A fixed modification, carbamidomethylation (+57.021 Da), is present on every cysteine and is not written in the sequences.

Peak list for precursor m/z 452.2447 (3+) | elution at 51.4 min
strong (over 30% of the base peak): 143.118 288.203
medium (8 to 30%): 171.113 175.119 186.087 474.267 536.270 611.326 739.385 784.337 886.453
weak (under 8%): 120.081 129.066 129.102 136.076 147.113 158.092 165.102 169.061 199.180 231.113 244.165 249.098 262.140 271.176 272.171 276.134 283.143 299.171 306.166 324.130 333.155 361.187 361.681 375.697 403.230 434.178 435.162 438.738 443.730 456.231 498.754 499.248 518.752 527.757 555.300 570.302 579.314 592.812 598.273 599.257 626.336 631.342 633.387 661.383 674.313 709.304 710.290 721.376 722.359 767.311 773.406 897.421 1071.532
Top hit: GLIGQFQHADIR
Chance of being right: 99%
Monoisotopic mass: 1353.7153 Da; Bonds covered: 9 of 11; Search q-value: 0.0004; Taxon: Homo sapiens
Annotated peaks: 120.081 is F immonium; 143.118 is a2; 158.092 is y1-NH3; 171.113 is b2; 175.119 is y1; 186.087 is int. GQ; 271.176 is y2-NH3; 276.134 is int. QF; 288.203 is y2; 299.171 is int. IGQ; 306.166 is y5++; 324.130 is int. HAD; 333.155 is int. GQF; 361.187 is y6-H2O++; 361.681 is y6-NH3++; 403.230 is y3; 443.730 is y7++; 474.267 is y4; 498.754 is y8-H2O++; 499.248 is y8-NH3++; 527.757 is y9-NH3++; 536.270 is y9++; 592.812 is y10++; 611.326 is y5; 721.376 is y6-H2O; 722.359 is y6-NH3; 739.385 is y6; 886.453 is y7; 1071.532 is y9

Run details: Organism: Homo sapiens. Experimental condition: material: annulus fibrosus; treatment: ex vivo explant culture with heavy arginine and lysine in hypoxia (1% oxygen); time: 7 days; medium: arginine- and lysine-free alpha-MEM with 10% dialysed FBS, Arg6 and Lys4. Proteolysis: trypsin. The mass spectrometer used was Orbitrap Fusion Lumos, with HCD as the fragmentation method.